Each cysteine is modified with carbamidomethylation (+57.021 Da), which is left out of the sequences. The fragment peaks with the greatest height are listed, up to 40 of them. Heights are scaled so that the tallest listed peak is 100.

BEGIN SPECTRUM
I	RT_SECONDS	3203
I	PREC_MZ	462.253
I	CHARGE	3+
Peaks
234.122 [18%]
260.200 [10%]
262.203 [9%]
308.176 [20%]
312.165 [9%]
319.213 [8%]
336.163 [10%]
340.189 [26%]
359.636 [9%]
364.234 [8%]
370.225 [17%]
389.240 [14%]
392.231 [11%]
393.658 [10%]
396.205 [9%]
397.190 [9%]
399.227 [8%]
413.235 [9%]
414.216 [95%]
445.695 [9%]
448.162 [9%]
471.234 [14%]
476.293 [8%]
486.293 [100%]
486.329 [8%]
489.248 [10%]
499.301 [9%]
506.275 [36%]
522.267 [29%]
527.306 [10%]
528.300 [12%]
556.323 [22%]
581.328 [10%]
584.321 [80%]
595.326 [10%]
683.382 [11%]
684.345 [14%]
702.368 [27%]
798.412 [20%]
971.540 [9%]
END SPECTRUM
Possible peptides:
  YIHIGVDTPELK [confident]
Chemical formula: C64H101N15O19
Share of listed intensity explained: 61%
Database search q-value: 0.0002
Order taken from the database: Y1-H3, L11-K12
Peak assignments:
260.200,y2
340.189,int(PEL)
364.234,int(IHI)
389.240,y3
396.205,b3-H2O
414.216,b3
486.293,y4
499.301,a4
527.306,b4
556.323,a5
584.321,b5
683.382,b6
684.345,y6-H2O
702.368,y6
798.412,b7
971.540,y9

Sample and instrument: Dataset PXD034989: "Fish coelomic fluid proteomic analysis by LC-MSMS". Protease used: trypsin. Spectra from timsTOF Pro.